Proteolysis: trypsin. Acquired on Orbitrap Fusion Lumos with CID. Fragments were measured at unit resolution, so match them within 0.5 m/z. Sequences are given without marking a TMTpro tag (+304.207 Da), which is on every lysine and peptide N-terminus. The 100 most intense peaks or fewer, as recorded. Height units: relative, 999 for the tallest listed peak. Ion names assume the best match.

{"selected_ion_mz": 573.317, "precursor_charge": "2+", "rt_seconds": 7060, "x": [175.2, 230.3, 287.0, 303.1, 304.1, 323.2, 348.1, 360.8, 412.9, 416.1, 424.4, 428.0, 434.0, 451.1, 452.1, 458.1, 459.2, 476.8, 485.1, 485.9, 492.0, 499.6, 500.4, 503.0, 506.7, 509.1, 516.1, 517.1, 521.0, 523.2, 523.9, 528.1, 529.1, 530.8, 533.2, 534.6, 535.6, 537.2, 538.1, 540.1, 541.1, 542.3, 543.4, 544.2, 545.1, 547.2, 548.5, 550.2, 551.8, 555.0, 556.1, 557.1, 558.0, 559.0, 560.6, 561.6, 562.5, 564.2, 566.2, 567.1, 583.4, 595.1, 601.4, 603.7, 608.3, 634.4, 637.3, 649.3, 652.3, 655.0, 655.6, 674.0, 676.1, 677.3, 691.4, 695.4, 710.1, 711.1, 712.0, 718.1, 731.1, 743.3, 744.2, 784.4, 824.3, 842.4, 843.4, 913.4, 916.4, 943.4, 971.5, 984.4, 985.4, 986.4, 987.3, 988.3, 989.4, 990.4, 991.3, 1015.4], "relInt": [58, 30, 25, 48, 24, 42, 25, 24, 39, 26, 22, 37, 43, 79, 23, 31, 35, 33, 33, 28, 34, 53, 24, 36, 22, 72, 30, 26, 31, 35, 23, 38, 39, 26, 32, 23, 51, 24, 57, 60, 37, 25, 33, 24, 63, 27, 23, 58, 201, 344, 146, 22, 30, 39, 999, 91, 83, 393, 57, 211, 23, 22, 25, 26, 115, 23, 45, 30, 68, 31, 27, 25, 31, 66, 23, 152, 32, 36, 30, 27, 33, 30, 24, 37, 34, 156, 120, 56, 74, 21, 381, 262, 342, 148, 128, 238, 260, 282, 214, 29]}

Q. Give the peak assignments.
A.
ion	m/z
y3 +FER	451.1
y4 +S	538.1
y5 +V	637.3
y6 +F	784.4
b3 +GFV	608.3
b4 +S	695.4
b5 +F	842.4
b6 +E	971.5
y2-NH3	287.0
b4-H2O	677.3
b5-H2O	824.3
parent-H2O^2+	564.2
y3 13C	452.1

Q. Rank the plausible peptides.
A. GFVSFER - 0.99

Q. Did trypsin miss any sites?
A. No missed sites.

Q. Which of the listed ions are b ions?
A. b3, b4, b5 and b6.

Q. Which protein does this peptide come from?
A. Polyadenylate-binding protein 1 (Pabpc1, P29341), residues 234 to 240 (other genes whose proteins hold it: 3).